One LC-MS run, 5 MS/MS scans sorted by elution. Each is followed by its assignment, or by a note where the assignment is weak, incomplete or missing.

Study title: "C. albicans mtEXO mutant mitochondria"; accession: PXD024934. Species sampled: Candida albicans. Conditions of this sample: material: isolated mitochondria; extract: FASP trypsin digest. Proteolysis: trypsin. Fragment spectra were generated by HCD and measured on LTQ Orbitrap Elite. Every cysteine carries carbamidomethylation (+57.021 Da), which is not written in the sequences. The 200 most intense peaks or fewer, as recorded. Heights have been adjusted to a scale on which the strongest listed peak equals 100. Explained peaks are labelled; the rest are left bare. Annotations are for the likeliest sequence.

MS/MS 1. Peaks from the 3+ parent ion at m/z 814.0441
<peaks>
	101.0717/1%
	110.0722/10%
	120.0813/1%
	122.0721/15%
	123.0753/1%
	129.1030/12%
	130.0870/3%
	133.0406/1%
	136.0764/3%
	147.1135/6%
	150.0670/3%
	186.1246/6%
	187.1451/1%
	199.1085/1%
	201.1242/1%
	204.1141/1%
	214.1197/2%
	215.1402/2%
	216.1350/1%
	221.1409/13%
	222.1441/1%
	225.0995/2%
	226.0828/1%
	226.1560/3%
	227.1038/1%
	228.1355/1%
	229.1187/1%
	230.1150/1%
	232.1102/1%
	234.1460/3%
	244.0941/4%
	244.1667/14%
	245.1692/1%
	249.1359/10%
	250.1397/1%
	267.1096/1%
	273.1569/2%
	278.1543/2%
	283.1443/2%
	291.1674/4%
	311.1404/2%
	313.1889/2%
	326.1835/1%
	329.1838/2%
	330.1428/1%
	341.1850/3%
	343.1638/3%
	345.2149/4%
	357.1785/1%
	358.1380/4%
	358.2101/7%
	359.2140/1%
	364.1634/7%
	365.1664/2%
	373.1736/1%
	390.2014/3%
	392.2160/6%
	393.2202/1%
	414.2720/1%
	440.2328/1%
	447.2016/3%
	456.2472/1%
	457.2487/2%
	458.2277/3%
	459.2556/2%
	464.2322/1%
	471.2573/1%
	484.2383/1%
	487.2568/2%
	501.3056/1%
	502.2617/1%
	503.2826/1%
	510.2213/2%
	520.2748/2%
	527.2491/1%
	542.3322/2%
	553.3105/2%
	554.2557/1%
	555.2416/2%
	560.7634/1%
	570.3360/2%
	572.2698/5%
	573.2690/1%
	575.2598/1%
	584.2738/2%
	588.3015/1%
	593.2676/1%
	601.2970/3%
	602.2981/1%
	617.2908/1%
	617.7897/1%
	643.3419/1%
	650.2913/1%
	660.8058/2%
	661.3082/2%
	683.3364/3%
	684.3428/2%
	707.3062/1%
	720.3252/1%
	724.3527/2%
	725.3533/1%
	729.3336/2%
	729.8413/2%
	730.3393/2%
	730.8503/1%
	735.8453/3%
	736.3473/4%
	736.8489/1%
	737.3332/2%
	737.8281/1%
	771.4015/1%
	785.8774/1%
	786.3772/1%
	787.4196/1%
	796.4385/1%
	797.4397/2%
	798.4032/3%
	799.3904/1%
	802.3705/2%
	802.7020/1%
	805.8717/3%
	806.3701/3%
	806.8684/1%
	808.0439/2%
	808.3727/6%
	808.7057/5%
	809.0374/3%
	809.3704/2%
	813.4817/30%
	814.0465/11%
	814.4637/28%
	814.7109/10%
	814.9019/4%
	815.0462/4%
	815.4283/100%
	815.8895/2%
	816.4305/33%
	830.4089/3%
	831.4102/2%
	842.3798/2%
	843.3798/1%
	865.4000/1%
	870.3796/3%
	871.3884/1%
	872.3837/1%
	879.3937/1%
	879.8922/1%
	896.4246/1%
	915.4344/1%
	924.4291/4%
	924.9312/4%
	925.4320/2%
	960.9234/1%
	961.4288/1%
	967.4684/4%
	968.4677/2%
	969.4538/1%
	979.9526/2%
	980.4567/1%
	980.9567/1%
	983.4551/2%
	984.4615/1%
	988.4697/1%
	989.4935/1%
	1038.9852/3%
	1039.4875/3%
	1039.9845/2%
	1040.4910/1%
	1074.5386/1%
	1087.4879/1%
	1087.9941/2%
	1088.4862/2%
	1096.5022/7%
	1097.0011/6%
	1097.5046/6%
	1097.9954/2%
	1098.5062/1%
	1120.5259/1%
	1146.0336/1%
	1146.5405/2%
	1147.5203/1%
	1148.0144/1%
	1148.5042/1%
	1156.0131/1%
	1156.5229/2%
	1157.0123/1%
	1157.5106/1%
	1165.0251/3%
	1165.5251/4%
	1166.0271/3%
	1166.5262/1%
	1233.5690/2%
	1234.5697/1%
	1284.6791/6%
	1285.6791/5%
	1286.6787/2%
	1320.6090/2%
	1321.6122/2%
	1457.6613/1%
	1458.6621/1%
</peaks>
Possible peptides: not identified

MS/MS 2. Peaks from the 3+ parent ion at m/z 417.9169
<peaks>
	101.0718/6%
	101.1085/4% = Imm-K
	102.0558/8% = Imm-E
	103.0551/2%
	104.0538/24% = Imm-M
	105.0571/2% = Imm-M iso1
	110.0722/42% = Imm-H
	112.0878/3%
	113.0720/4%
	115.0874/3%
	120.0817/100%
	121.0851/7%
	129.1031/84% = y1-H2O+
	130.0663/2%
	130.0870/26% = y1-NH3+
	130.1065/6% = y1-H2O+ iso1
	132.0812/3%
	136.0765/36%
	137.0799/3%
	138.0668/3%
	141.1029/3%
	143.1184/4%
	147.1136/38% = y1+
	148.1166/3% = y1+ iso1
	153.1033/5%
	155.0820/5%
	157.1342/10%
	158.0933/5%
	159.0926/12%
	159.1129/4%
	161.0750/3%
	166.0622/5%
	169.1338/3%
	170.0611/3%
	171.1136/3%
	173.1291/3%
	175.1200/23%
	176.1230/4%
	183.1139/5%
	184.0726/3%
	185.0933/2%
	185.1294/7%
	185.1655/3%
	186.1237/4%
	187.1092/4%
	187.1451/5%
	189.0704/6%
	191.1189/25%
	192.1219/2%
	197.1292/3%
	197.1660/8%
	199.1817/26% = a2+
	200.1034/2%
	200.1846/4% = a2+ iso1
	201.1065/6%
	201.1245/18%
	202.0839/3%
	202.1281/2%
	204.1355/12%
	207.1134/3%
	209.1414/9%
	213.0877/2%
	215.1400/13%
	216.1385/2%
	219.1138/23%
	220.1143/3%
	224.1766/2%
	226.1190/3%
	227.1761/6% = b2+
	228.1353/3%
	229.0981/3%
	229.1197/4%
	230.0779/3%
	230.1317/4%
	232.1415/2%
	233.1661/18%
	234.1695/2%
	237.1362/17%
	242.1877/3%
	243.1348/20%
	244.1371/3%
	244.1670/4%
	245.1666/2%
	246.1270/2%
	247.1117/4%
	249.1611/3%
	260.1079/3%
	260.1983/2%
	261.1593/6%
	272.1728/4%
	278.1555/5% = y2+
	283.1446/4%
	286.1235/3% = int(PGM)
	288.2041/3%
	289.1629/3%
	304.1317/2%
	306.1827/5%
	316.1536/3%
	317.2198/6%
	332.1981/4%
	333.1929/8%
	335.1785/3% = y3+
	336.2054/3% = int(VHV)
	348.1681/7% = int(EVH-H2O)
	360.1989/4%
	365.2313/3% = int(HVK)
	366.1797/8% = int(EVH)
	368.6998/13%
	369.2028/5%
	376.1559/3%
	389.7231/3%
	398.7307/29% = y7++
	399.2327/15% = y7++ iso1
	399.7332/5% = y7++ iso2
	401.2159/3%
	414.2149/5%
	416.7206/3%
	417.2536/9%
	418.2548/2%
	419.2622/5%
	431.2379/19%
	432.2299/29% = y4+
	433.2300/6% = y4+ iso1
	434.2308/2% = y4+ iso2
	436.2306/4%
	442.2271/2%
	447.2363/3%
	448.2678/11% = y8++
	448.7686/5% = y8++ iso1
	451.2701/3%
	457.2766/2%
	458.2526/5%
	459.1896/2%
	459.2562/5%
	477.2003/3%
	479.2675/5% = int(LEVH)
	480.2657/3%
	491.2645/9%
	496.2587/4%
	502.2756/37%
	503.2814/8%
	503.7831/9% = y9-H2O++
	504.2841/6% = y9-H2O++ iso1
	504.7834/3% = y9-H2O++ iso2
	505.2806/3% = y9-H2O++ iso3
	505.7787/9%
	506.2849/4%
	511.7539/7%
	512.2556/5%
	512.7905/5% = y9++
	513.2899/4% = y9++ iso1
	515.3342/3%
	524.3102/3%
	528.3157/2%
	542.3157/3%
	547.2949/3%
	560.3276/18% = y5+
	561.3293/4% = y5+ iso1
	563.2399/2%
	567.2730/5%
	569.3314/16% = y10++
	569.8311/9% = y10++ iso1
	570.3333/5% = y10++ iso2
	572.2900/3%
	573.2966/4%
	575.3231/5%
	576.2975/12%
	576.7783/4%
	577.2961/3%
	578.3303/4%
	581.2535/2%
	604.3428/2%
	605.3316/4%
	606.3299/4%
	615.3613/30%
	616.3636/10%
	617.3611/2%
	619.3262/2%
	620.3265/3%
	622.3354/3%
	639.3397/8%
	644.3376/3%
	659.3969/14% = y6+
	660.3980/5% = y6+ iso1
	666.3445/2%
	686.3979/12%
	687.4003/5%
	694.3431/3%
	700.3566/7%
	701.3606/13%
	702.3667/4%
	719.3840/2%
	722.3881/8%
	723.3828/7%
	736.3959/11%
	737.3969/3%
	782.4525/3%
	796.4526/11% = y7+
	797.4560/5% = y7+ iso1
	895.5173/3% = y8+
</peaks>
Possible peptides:
1) ILEVHVKPGMK via the M+1 peak 90%
Theoretical neutral mass: 1249.7217 Da | Explained intensity: 35% | Bond coverage: 10 of 10 | Stretches of unproven order: none

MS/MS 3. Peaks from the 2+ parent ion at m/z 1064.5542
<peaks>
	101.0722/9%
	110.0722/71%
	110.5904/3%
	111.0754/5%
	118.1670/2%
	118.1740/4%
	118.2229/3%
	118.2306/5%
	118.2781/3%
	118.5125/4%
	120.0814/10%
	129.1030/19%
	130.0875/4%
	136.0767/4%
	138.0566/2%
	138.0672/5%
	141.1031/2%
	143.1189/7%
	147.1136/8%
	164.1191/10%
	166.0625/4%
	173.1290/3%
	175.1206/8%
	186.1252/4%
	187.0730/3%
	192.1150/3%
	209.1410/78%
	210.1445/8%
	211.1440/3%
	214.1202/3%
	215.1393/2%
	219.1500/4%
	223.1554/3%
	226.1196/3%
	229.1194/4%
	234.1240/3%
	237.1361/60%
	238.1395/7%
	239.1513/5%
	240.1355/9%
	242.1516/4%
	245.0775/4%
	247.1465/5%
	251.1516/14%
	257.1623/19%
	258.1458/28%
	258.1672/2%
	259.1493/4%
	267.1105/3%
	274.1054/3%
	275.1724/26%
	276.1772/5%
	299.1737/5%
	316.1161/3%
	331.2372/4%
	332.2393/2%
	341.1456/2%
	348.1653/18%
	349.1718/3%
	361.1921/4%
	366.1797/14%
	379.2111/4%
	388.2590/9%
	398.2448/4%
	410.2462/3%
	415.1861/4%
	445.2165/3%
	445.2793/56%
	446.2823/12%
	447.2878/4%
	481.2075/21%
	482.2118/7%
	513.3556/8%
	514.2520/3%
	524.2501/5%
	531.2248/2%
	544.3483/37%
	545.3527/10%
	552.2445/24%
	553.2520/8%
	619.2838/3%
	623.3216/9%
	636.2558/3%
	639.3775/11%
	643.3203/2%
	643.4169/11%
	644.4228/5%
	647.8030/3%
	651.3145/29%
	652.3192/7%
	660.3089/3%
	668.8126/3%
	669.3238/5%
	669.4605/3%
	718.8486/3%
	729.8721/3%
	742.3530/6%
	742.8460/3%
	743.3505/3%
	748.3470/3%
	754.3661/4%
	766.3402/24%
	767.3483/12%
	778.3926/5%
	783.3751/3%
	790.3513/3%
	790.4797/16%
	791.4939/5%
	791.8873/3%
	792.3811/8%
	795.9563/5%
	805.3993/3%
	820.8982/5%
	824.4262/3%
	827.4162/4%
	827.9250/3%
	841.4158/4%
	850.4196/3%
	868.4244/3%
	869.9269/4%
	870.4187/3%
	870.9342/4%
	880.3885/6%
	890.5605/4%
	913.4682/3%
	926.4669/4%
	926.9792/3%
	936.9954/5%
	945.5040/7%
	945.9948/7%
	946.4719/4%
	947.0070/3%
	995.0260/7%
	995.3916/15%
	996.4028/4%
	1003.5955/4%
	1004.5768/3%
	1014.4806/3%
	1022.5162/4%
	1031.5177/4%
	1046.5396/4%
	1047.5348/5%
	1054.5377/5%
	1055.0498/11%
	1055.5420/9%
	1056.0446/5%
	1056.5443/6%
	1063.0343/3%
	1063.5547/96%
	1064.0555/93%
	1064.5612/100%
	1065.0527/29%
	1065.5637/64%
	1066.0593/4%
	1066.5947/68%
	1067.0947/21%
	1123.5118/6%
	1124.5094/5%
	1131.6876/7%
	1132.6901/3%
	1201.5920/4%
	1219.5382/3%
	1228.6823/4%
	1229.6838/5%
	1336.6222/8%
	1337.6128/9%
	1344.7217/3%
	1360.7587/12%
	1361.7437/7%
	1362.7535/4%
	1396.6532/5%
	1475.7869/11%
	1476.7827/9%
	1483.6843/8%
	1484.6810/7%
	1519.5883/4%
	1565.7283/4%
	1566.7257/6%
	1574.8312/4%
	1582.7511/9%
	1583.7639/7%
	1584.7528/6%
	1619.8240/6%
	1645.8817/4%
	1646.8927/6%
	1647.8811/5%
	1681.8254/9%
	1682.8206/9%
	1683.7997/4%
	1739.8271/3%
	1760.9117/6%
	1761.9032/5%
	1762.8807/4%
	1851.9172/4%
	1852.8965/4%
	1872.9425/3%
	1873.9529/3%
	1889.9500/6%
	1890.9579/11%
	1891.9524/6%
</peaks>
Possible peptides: not identified
A peptide near this m/z would explain some peaks: HVEDAVDNDKNVFVVGIQK (2+, m/z 1063.55): 147.1136: y1+, 237.1361: b2+, 275.1724: y2+, 366.1797: b3+, 445.2793: y4+, 481.2075: b4+, 544.3483: y5+, 552.2445: b5+, 643.4169: y6+, 651.3145: b6+, 766.3402: b7+, 790.4797: y7+, 1003.5955: y9+, 1131.6876: y10+, 1360.7587: y12+, 1475.7869: y13+, 1483.6843: b13+, 1582.7511: b14+, 1645.8817: y15+, 1681.8254: b15+, 1760.9117: y16+, 1851.9172: b17+, 1889.9500: y17+

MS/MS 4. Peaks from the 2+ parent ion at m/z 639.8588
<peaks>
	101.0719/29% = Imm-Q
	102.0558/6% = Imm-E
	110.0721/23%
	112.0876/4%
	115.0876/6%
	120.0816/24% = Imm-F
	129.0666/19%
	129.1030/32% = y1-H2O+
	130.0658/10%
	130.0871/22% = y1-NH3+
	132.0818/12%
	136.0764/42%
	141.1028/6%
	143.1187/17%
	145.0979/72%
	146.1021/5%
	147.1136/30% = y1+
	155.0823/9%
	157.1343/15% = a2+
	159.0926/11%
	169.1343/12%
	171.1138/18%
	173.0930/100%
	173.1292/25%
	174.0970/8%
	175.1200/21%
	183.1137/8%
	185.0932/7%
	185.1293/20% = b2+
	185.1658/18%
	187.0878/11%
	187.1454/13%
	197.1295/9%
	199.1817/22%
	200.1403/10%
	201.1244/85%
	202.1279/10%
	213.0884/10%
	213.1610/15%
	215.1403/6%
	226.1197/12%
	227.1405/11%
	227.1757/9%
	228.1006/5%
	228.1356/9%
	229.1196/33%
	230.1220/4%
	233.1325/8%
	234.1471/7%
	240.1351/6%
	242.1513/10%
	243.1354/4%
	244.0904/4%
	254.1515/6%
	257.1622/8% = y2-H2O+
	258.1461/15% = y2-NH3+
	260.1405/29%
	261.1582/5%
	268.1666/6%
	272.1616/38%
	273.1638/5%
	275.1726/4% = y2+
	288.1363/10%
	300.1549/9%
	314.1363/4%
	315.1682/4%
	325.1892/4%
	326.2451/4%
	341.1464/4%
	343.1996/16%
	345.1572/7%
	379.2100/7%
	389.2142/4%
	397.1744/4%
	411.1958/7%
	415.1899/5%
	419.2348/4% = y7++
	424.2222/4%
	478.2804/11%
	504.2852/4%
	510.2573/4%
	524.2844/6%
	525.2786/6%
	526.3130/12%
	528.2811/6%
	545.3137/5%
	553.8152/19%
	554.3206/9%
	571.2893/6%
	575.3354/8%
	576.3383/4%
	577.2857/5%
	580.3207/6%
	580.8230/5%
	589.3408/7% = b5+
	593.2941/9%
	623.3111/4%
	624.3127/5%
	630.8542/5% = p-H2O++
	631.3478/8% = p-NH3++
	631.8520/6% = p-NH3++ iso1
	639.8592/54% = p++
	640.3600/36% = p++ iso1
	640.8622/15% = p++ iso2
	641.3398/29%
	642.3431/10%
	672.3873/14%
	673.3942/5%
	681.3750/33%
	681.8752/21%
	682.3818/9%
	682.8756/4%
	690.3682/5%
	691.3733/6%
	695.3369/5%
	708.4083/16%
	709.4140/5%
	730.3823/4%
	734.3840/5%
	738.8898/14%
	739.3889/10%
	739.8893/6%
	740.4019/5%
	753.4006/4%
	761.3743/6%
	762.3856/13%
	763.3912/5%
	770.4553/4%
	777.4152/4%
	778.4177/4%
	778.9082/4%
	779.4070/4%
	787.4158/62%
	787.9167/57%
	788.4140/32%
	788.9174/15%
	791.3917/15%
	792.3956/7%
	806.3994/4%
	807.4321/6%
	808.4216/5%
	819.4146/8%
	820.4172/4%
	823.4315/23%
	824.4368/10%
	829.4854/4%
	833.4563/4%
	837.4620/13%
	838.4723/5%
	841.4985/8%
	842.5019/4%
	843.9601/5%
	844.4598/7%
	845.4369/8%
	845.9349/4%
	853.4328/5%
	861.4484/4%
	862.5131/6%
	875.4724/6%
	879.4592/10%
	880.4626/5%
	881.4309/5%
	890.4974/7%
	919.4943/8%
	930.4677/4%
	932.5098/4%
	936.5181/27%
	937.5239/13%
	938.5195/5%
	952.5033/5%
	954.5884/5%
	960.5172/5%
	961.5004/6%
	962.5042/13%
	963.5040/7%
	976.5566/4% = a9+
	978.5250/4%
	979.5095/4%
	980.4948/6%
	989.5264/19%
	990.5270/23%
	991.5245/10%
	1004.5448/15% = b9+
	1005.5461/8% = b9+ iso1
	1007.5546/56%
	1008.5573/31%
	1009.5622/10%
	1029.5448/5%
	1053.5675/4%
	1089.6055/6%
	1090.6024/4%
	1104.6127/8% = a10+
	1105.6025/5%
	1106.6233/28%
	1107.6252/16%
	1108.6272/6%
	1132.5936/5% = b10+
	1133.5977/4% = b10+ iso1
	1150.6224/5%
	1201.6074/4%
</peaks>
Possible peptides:
1) ALEKFKEASQK 75%
Further peaks fit a co-eluting peptide: TWGIEIDEVSK (2+, m/z 638.83): 234.1471: y2+, 288.1363: b2+, 345.1572: b3+, 577.2857: y5+, 690.3682: y6+, 819.4146: y7+, 989.5264: y9+

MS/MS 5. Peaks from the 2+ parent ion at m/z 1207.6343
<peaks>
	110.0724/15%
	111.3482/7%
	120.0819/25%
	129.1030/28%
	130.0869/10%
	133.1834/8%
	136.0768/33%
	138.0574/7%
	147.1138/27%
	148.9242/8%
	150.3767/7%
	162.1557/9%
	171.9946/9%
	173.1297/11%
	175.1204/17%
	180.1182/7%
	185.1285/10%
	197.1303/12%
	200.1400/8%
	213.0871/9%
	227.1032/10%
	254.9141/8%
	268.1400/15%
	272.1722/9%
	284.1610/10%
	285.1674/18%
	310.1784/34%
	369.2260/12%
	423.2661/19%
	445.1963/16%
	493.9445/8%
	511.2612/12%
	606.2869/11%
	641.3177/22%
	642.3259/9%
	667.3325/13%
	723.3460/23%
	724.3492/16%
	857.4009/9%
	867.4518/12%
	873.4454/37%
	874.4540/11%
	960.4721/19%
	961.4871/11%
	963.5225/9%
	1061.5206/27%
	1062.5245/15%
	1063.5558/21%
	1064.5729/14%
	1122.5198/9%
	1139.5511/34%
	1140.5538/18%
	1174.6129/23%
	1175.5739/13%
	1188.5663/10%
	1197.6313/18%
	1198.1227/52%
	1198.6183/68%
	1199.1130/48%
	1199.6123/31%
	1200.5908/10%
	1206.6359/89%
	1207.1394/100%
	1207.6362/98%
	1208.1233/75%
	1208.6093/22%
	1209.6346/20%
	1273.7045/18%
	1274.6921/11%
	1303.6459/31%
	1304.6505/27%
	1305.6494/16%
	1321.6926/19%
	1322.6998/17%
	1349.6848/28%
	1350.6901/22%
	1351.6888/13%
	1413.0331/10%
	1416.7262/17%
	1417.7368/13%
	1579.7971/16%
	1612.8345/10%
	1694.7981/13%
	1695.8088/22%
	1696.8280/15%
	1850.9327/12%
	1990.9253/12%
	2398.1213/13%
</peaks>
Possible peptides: no reliable match